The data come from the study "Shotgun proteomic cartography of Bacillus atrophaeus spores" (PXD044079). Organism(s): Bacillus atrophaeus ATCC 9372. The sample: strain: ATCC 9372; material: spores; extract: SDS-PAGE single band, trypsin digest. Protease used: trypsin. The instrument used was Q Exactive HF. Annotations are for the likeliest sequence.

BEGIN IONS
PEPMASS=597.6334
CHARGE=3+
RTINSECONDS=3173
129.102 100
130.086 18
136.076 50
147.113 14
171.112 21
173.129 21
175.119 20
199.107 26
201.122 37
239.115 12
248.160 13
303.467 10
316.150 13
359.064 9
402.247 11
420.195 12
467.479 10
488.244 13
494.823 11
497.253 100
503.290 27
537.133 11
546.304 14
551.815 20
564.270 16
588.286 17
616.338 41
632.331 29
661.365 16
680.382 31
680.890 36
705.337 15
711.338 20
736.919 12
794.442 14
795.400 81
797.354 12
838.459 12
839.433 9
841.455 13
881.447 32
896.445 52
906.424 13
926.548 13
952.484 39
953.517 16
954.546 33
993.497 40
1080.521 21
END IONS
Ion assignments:
- y1-H2O, 129.102
- y1-NH3, 130.086
- immonium Y, 136.076
- y1, 147.113
- y2, 248.160
- b6, 564.270
- y5, 661.365
- b7, 711.338
- y7, 881.447
- y8, 952.484
Candidates:
* YKGASGFQAGYYHLTK | 90%
Mods: none | Theoretical neutral mass: 1789.8788 Da | Share of listed intensity explained: 26% | Bond coverage: 7 of 15 | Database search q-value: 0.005 | Protein: Endolytic murein transglycosylase (mltG, A0ABM5LZ57) | Position in protein: 92-107 | Taxon: Bacillus atrophaeus | Measured neutral mass: 1789.878 Da